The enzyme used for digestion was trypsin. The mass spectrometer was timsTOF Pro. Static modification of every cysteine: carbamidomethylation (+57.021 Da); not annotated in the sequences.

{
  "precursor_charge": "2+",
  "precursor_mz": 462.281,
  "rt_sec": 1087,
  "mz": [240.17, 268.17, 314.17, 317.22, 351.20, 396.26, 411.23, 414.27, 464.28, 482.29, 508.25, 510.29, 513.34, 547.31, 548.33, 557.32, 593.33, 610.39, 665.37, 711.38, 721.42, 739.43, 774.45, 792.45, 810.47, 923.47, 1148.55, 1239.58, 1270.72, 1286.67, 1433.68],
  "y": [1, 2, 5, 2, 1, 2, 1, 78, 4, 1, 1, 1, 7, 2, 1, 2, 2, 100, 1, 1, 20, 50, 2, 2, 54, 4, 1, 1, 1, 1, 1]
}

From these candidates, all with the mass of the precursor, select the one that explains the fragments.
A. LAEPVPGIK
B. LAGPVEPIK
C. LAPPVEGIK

A
Matched ions (b and y): 9 for A, 2 for B and 3 for C.

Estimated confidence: high, 99%
Peak assignments:
- int. PGI, 268.17
- b3, 314.17
- y3, 317.22
- int. PVPG, 351.20
- y4-H2O, 396.26
- b4, 411.23
- y4, 414.27
- b5, 510.29
- y5, 513.34
- y6, 610.39
- y7-H2O, 721.42
- y7, 739.43
- y8-H2O, 792.45
- y8, 810.47